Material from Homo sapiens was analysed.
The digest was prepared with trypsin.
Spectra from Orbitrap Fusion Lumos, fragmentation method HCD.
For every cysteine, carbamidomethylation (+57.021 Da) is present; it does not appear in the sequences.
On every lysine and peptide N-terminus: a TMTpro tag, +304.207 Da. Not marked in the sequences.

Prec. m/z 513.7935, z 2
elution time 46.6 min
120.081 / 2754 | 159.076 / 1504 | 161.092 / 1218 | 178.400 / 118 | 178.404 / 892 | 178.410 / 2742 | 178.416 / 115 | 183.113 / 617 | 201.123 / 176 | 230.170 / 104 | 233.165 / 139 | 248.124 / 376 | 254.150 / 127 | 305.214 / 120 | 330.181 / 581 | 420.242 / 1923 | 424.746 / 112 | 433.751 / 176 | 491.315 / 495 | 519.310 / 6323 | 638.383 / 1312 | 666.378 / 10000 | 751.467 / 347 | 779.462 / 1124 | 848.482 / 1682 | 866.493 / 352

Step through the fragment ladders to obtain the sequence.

Precursor at m/z 513.7935 and 2+, hence neutral mass 1025.572 Da.

b series, reading in from the N-terminus, initial value a proton (1.007):
b1 420.242: +419.235 = D with the terminal +304.21
b2 519.310: +99.068 = V
b3 666.378: +147.068 = F
b4 779.462: +113.084 = L/I
b5 866.493: +87.031 = S
What is left from the last b ion to MH+ less water: 142.08 = a mass that would fit A + A

Combined: DVFLS{142.08}. These steps give only the mass of each gap. Leu and Ile weigh the same, so both are written L.

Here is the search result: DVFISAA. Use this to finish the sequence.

AA accounts for the 142.08 gap (calc. 142.074).
Whole peptide: calculated 1025.572 Da, measured 1025.572.

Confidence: 0.95
Peak labels:
| m/z | ion |
|---|---|
| 120.081 | immonium F |
| 159.076 | internal SA |
| 161.092 | y2 |
| 183.113 | internal IS-H2O |
| 201.123 | internal IS |
| 248.124 | y3 |
| 305.214 | intact tag |
| 420.242 | b1 |
| 491.315 | a2 |
| 519.310 | b2 |
| 638.383 | a3 |
| 666.378 | b3 |
| 751.467 | a4 |
| 779.462 | b4 |
| 848.482 | b5-H2O |
| 866.493 | b5 |